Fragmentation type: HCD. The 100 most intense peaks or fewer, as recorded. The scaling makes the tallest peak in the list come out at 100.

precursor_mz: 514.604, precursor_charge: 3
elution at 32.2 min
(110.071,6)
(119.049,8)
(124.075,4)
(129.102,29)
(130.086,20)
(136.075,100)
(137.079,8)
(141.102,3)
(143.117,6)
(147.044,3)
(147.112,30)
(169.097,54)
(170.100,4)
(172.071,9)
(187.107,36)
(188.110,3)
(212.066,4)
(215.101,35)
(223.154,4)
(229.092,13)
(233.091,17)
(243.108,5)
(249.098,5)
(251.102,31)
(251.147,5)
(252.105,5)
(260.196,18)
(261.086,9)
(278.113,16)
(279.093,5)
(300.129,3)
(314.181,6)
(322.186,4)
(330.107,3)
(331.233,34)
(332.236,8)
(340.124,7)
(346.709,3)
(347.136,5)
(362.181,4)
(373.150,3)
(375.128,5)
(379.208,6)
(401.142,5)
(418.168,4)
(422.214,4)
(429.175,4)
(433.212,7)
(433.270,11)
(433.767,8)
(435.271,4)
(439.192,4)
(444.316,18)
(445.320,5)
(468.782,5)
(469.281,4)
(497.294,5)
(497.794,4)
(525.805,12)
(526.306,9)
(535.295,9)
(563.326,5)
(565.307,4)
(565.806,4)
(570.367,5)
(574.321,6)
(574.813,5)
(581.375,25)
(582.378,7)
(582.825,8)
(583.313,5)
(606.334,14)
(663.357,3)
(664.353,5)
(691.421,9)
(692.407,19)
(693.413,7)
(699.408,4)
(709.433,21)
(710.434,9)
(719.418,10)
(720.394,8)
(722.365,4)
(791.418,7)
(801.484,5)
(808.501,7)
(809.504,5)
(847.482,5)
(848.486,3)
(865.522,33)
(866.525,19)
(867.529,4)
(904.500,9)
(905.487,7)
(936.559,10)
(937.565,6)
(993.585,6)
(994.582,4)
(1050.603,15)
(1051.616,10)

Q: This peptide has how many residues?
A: 15 amino acid residues.

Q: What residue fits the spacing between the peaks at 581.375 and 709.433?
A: Measured gap 128.058 versus residue mass 128.059: a match to glutamine (Q).

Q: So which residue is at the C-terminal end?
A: Lysine, i.e. K.

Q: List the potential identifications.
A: VDYNGGAGVQHIALK, confident

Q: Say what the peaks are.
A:
147.112 → y1 +K
260.196 → y2 +L
331.233 → y3 +A
444.316 → y4 +I
581.375 → y5 +H
709.433 → y6 +Q
808.501 → y7 +V
865.522 → y8 +G
433.270 → y8²⁺
936.559 → y9 +A
468.782 → y9²⁺
993.585 → y10 +G
497.294 → y10²⁺
1050.603 → y11 +G
525.805 → y11²⁺
582.825 → y12²⁺ +N
664.353 → y13²⁺ +Y
215.101 → b2 +VD
129.102 → y1-H2O
130.086 → y1-NH3
692.407 → y6-NH3
346.709 → y6-NH3²⁺
187.107 → a2
172.071 → int NG
229.092 → int NGG
243.108 → int GGAG
278.113 → int YN
300.129 → int NGGA
322.186 → int HIA
379.208 → int QHI
422.214 → int GVQH
435.271 → int HIAL
110.071 → imm(H)
136.075 → imm(Y)
137.079 → imm(Y) iso1
188.110 → a2 iso1
332.236 → y3 iso1
445.320 → y4 iso1
469.281 → y9²⁺ iso1
497.794 → y10²⁺ iso1
526.306 → y11²⁺ iso1
582.378 → y5 iso1
693.413 → y6-NH3 iso1
710.434 → y6 iso1
809.504 → y7 iso1
866.525 → y8 iso1
867.529 → y8 iso2
937.565 → y9 iso1
994.582 → y10 iso1

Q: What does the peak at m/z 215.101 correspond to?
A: That peak, m/z 215.101, is b2: the first 2 residues (VD), charge 1+.

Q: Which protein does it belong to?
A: 4-hydroxyphenylpyruvate dioxygenase (HPD, P32754), residues 256 to 270.